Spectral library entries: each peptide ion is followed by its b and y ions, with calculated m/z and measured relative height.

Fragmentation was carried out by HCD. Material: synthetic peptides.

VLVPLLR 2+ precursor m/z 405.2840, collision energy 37
  175.12:40% "y1"
  213.16:61% "b2"
  249.67:18% "y4^2"
  288.20:10% "y2"
  312.23:1% "b3"
  401.29:16% "y3"
  498.34:100% "y4"
  597.41:36% "y5"
  710.49:9% "y6"

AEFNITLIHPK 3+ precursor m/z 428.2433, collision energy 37
  147.11:13% "y1"
  191.12:1% "y3^2"
  201.09:55% "b2"
  244.17:100% "y2"
  247.66:1% "y4^2"
  304.20:1% "y5^2"
  348.16:9% "b3"
  354.72:1% "y6^2"
  381.22:44% "y3"
  462.20:9% "b4"
  494.31:18% "y4"
  575.28:3% "b5"
  607.39:24% "y5"
  708.44:31% "y6"
  821.52:5% "y7"
  935.57:3% "y8"

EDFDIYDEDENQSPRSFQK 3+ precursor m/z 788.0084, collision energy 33
  147.11:55% "y1"
  245.08:100% "b2"
  275.17:11% "y2"
  507.17:41% "b4"
  546.28:9% "y9^2"
  610.80:16% "y10^2"
  732.84:14% "y12^2"
  762.43:65% "y6"
  790.35:41% "y13^2"
  849.46:49% "y7"
  871.88:81% "y14^2"
  977.52:30% "y8"
  1091.56:41% "y9"
  1220.60:11% "y10"

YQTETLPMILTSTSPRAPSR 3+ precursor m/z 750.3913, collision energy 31
  175.12:4% "y1"
  292.13:34% "b2"
  359.20:2% "y3"
  393.18:5% "b3"
  430.24:2% "y4"
  530.28:1% "y10^2"
  586.82:5% "y11^2"
  643.36:4% "y12^2"
  708.89:3% "y13^2"
  757.41:100% "y14^2"
  813.95:18% "y15^2"
  864.48:33% "y16^2"
  929.00:20% "y17^2"
  958.51:3% "y9"
  979.52:87% "y18^2"
  1043.55:2% "y19^2"
  1513.82:1% "y14"

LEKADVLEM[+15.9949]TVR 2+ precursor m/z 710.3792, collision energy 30
  175.12:17% "y1"
  243.13:17% "b2"
  274.19:4% "y2"
  371.23:9% "b3"
  375.24:5% "y3"
  442.27:30% "b4"
  522.27:8% "y4"
  589.32:100% "y10^2"
  651.31:21% "y5"
  653.84:20% "y11^2"
  656.36:19% "b6"
  764.40:39% "y6"
  769.45:6% "b7"
  863.47:23% "y7"
  898.49:4% "b8"
  978.49:57% "y8"
  1049.53:68% "y9"
  1177.62:17% "y10"
  1245.64:2% "b11"

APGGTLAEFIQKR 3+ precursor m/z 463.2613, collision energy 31
  169.10:19% "b2"
  175.12:25% "y1"
  216.14:4% "y3^2"
  226.12:8% "b3"
  272.68:7% "y4^2"
  283.14:4% "b4"
  303.21:10% "y2"
  346.22:24% "y5^2"
  410.74:8% "y6^2"
  431.27:31% "y3"
  446.26:15% "y7^2"
  497.27:11% "b6"
  502.80:11% "y8^2"
  544.36:26% "y4"
  553.32:11% "y9^2"
  568.31:7% "b7"
  581.83:18% "y10^2"
  610.34:100% "y11^2"
  658.87:27% "y12^2"
  691.42:25% "y5"
  697.35:5% "b8"
  820.47:27% "y6"
  891.50:27% "y7"
  1004.59:6% "y8"